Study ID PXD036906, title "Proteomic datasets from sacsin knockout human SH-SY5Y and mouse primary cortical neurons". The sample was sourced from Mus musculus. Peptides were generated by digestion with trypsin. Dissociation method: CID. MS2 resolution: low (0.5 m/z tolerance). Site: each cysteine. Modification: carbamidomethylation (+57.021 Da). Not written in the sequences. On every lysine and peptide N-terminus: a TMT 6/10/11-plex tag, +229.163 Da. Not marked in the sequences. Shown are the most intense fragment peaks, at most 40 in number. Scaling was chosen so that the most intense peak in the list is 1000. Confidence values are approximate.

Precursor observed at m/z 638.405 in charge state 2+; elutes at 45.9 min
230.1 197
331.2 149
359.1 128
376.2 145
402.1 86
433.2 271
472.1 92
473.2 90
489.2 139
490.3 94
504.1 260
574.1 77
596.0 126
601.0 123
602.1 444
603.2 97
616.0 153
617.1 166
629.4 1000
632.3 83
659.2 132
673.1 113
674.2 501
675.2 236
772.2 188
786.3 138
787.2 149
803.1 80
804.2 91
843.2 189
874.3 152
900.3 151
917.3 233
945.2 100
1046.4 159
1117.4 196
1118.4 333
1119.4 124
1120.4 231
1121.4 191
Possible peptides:
1. TASLGLAGK (0.99)
Modifications: only the fixed ones
Formula: C51[13C]8H104N12[15N]2O16
Calculated mass: 1274.7964 Da
Matched intensity: 63%
Bonds covered: 8 of 8
From protein: Netrin receptor DCC (Dcc, P70211)
Protein positions: 1381-1389
Protein's organism: Mus musculus
Stretches of unproven order: none
Ion assignments: precursor-H2O++ 629.4, y5+ 674.2, b4+ 602.1, y2+ 433.2, y3+ 504.1, y5+ 13C 675.2, b7+ 843.2, b6+ 772.2, y4+ 617.1, y7+ 874.3, b8+ 900.3, b1+ 331.2, y6+ 787.2, y1+ 376.2, b3+ 489.2, b5+ 659.2, y1-NH3+ 359.1, y8+ 945.2, b4+ 13C 603.2, b2+ 402.1, a4+ 574.1